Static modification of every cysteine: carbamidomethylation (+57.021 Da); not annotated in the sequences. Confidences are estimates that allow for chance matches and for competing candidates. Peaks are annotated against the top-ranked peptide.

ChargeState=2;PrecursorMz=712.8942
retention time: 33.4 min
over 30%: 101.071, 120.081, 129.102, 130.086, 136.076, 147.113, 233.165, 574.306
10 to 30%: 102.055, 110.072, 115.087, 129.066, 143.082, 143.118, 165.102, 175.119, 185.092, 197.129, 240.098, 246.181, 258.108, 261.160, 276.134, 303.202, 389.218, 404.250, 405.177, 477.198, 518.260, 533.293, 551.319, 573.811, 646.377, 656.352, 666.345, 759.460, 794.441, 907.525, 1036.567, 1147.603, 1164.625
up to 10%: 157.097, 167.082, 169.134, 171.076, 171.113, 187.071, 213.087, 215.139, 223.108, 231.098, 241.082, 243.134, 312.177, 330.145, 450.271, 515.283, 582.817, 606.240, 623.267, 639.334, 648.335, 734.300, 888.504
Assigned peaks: 147.113 [y(1)] | 246.181 [y(2)] | 303.202 [y(3)] | 450.271 [y(4)] | 551.319 [y(5)] | 666.345 [y(6)] | 794.441 [y(7)] | 907.525 [y(8)] | 1036.567 [y(9)] | 1164.625 [y(10)] | 582.817 [y(10)^2+] | 656.352 [y(11)^2+] | 261.160 [b(2)] | 389.218 [b(3)] | 518.260 [b(4)] | 129.102 [y(1)-H2O] | 130.086 [y(1)-NH3] | 648.335 [y(6)-H2O] | 1147.603 [y(10)-NH3] | 573.811 [y(10)-H2O^2+] | 574.306 [y(10)-NH3^2+] | 233.165 [a(2)] | 157.097 [internal GV] | 215.139 [internal EL-CO] | 240.098 [internal QE-H2O] | 243.134 [internal EL] | 258.108 [internal QE] | 276.134 [internal FQ] | 405.177 [internal FQE] | 101.071 [imm. Q] | 102.055 [imm. E] | 120.081 [imm. F]
Suggested sequence: IFQELKDTFGVK, probability 99%
Modified residues: none; Calculated monoisotopic mass: 1423.7711 Da; Bonds covered: 11 of 11; Protein match: 2-dehydro-3-deoxyphosphooctonate aldolase (kdsA, B6EHH9); Observed mass: 1423.774 Da

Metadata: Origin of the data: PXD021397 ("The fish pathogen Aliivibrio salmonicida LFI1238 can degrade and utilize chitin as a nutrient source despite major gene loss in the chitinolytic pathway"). Origin (species): Aliivibrio salmonicida LFI1238. Recorded for this sample: strain: LFI1238; medium: minimal medium with 1% beta-chitin as sole carbon source; time: mid-exponential phase. Digested with trypsin. Fragmentation by HCD; spectra measured on Q Exactive.